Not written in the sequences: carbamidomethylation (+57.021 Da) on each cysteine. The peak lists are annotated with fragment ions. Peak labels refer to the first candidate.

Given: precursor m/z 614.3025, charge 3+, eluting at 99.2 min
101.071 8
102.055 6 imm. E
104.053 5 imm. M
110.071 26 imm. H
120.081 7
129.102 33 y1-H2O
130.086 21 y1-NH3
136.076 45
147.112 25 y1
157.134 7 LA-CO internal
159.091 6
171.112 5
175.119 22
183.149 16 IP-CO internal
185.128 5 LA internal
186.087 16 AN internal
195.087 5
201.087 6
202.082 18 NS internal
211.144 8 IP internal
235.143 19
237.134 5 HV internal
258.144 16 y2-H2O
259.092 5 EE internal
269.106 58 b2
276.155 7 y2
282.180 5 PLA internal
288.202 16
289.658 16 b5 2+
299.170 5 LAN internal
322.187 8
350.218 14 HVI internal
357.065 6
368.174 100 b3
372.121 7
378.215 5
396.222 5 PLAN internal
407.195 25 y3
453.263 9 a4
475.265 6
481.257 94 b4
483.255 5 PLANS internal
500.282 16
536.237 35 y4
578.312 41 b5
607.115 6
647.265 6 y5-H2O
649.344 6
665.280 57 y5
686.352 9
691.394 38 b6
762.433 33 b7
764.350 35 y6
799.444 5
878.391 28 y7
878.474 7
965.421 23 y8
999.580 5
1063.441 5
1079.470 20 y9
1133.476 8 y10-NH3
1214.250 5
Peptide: MHVIPLANSNVEEMEK (prob. 99%)
Modifications: none; Calculated monoisotopic mass: 1839.8859 Da; Precursor error: -0.1 ppm; Share of listed intensity explained: 79%; Observed mass: 1839.886 Da

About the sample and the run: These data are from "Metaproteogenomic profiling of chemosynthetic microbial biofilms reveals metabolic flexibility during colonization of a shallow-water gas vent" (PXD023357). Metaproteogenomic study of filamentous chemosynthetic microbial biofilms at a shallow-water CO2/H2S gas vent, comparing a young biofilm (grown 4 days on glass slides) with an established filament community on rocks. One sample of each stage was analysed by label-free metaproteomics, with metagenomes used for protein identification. Protease used: trypsin.